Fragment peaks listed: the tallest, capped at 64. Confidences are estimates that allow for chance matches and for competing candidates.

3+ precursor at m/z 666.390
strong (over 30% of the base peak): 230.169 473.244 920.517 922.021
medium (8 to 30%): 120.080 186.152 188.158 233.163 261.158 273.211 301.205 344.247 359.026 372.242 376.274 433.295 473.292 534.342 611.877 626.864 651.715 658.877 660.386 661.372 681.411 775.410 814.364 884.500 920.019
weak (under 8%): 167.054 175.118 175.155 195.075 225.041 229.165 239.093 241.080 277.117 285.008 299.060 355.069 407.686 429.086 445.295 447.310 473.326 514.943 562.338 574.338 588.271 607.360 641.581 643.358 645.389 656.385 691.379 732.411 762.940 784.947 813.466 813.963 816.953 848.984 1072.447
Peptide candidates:
- (tmt)-AATTSNPSK(tmt)FSAK(tmt) [99%]
Modified residues: a TMT 6/10/11-plex tag on the N-terminus, a TMT 6/10/11-plex tag on K9 and a TMT 6/10/11-plex tag on K13 | Formula: C80[13C]12H152N19[15N]3O26 | Explained intensity: 46% | Backbone bonds with an ion: 10 of 12 | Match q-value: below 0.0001 | Order taken from the database: P7-K9
Explained peaks: 120.080 is imm(F), 230.169 is intact tag, 273.211 is a1+, 301.205 is b1+, 344.247 is a2+, 372.242 is b2+, 376.274 is y1+, 445.295 is a3+, 447.310 is y2+, 473.292 is b3+, 534.342 is y3+, 574.338 is b4+, 611.877 is y7++, 643.358 is b5-H2O+, 656.385 is NPSK(tmt) internal, 658.877 is b9++, 660.386 is prec-H2O+++, 661.372 is b5+, 681.411 is y4+, 732.411 is b10++, 762.940 is y10++, 775.410 is b6+, 813.466 is y11++, 813.963 is y11++ isotope, 848.984 is y12++

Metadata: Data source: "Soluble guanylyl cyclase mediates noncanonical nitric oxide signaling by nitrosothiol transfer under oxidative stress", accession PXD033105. Species listed for the study: Mus musculus and Rattus norvegicus. Proteins digested with trypsin, TMT 10-plex labelled, pooled, high-pH RP fractionated; biotinylated (formerly S-nitrosated) peptides enriched by avidin affinity; nano-LC C18 on Orbitrap, data-dependent CID MS/MS. Enzyme: trypsin. Data acquired on Q Exactive HF.